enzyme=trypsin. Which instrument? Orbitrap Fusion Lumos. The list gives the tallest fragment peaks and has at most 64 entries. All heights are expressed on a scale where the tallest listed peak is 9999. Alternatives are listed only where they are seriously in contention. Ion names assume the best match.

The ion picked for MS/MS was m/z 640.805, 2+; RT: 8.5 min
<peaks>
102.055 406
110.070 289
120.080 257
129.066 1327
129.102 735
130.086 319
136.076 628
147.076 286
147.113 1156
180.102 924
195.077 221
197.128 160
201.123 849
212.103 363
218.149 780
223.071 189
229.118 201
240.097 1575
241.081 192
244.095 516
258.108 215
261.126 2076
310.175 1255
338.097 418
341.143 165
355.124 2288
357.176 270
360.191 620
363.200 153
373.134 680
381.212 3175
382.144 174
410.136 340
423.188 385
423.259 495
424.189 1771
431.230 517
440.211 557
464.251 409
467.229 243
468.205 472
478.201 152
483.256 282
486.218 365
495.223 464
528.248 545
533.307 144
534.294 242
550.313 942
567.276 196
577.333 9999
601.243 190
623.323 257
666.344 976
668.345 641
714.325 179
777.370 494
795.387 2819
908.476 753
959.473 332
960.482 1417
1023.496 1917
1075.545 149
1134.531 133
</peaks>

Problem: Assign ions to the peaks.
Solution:
147.11 y1 +K
310.18 y2 +Y
423.26 y3 +L
666.34 y5 +DQ
795.39 y6 +E
908.48 y7 +I
1023.50 y8 +D
258.11 b2 +EQ
373.13 b3 +D
486.22 b4 +I
129.10 y1-H2O
130.09 y1-NH3
533.31 y4-H2O
534.29 y4-NH3
777.37 y6-H2O
1134.53 y9-NH3
567.28 y9-H2O++
240.10 b2-H2O
241.08 b2-NH3
355.12 b3-H2O
468.21 b4-H2O
102.06 a1
357.18 internal QDI
136.08 imm(Y)

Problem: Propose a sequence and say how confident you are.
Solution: EQDIEDQLYK
Chance of being right: 99%

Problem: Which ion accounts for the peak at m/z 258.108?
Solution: m/z 258.108 is assigned as b2, that is, the first 2 residues (EQ), charge 1+.

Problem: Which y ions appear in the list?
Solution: y1, y2, y3, y5, y6, y7 and y8.

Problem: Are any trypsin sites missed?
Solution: Count: 0.

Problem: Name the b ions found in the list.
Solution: b2, b3 and b4.